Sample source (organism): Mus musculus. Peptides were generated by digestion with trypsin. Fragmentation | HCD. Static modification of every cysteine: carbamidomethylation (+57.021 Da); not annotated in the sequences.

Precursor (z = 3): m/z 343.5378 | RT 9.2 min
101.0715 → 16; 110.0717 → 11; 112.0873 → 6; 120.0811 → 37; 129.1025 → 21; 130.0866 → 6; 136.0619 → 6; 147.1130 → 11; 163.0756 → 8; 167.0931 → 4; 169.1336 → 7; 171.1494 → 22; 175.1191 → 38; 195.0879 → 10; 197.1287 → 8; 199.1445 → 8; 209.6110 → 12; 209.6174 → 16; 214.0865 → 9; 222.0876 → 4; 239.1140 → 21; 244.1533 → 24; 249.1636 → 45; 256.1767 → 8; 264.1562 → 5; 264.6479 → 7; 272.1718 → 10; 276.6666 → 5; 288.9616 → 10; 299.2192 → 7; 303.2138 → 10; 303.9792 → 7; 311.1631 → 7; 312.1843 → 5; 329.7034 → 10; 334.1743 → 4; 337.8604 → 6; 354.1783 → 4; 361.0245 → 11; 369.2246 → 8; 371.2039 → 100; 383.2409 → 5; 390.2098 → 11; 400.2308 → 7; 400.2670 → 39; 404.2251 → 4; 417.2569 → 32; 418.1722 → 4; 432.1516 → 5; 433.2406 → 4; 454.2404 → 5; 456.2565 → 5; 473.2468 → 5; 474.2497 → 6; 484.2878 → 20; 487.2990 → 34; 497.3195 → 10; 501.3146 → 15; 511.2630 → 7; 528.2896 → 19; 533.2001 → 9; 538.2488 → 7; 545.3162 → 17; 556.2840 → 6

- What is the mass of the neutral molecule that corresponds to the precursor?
  1027.592 Da, found by subtracting 1.00728 from the m/z and multiplying the difference by 3.

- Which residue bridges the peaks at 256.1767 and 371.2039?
  The spacing comes out at 115.0272. That corresponds to aspartate (D), residue mass 115.0269.

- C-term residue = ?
  R (arginine).

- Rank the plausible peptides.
  RVDIQNKR
Confidence: firm, 99%
Competing matches: none close

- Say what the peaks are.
  b3 371.2039 | y1 175.1191 | b2-NH3++ 120.0811 | y3 417.2569 | b4 484.2878 | y4-NH3 528.2896 | y4 545.3162 | imm Q 101.0715 | y2 303.2138 | y5++ 329.7034 | b2 256.1767 | y3-NH3 400.2308 | y4-NH3++ 264.6479 | imm R-NH3 112.0873 | parent-NH3+++ 337.8604 | b3-NH3 354.1783

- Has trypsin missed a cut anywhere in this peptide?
  After R1 and K7; 2 in total.

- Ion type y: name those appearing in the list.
  y1, y2, y3, y4 and y5.